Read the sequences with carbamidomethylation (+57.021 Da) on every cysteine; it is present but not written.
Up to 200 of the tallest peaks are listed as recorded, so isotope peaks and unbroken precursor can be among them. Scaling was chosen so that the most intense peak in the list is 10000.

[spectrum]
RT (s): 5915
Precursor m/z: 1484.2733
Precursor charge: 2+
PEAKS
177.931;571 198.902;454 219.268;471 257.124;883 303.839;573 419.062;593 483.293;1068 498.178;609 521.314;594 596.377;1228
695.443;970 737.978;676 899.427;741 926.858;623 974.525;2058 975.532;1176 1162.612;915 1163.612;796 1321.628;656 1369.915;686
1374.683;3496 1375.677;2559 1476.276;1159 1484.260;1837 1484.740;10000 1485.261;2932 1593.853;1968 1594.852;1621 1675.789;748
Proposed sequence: IIQQIVIQNDKGQDPDSTPLENFNIK (90%)
Modifications: none
Molecular formula: C130H211N35O44
Theoretical neutral mass: 2966.5349 Da
Error: -1.0 ppm
Share of listed intensity explained: 45%
Protein: Disheveled-associated activator of morphogenesis 1 (DAAM1, Q9Y4D1)
Residues: 408-433
Neutral mass: 2966.532 Da
Order not shown by the fragments: I1-Q4, I7-D14, P15-D16, S17-T18, P19-N22, F23-K26
Annotated peaks:
257.124 int. QQ
483.293 b(4)
521.314 y(4)
596.377 b(5)
695.443 b(6)
974.525 y(8)
975.532 y(8) isotope
1162.612 y(10)
1163.612 y(10) isotope
1374.683 y(12)
1375.677 y(12) isotope
1593.853 b(14)
1594.852 b(14) isotope

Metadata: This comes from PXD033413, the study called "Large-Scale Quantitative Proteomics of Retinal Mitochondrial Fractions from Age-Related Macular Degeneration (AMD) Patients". This sample is of Homo sapiens origin. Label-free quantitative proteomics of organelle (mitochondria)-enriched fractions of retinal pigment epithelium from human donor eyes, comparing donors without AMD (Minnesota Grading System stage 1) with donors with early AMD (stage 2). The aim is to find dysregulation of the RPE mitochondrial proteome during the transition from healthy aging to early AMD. Sample conditions: material: retinal pigment epithelium, organelle-enriched fraction; clinical group: no AMD (Minnesota Grading System stage 1). The digestion used trypsin. Tandem mass spectra were obtained on Orbitrap Fusion Lumos.